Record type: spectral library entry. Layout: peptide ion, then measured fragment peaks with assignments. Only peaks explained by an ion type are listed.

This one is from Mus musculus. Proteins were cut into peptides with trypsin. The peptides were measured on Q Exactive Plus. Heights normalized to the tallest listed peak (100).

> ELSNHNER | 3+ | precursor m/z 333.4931
84.045 22 imm E-H2O
86.097 100 imm L/I
102.055 6 a1
110.072 14 imm H
158.093 1 y1-NH3
175.120 17 y1
202.083 3 int SN
215.139 7 a2
225.123 2 b2-H2O
278.135 10 y4++
304.162 2 y2
321.130 1 int SNH-H2O
326.644 2 y5-NH3++
335.159 2 y5++
339.145 1 int SNH
370.161 8 y6-NH3++
378.674 7 y6++
401.179 2 y3-NH3
418.205 16 y3
452.226 1 int LSNH
555.265 13 y4
Estimated confidence: confident

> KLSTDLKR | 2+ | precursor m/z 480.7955
74.061 15 imm T
84.081 100 imm K-NH3
86.097 87 imm L/I
101.108 12 a1
112.087 4 imm R-NH3
158.093 2 y1-NH3
175.119 46 y1
224.176 6 b2-H2O
242.186 6 b2
416.298 13 y3
472.278 6 parent-NH3++
531.325 2 y4
632.374 8 y5
701.391 3 y6-H2O
719.404 59 y6
814.471 2 y7-H2O
832.489 35 y7
Estimated confidence: confident

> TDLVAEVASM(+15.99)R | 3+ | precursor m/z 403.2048
84.045 24 imm E-H2O
86.097 100 imm L/I
102.055 18 imm E
158.092 8 y1-NH3
175.119 44 y1
189.086 3 a2
217.081 10 b2
300.155 5 int VAE
330.166 22 b3
345.188 29 y3-CH4SO
409.184 24 y3
416.225 55 y4-CH4SO
429.234 7 b4
472.275 5 a5
480.223 33 y4
500.269 5 b5
515.293 14 y5-CH4SO
629.316 5 b6
Estimated confidence: confident

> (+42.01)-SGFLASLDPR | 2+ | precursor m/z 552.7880
86.097 41 imm L/I
102.055 3 a1
120.081 58 imm F
169.060 3 b2-H2O
175.118 10 y1
229.116 3 int LD
272.171 100 y2
306.143 16 a3
334.138 22 b3
447.219 3 b4
587.309 5 y5
658.348 15 y6
771.431 9 y7
Estimated confidence: confident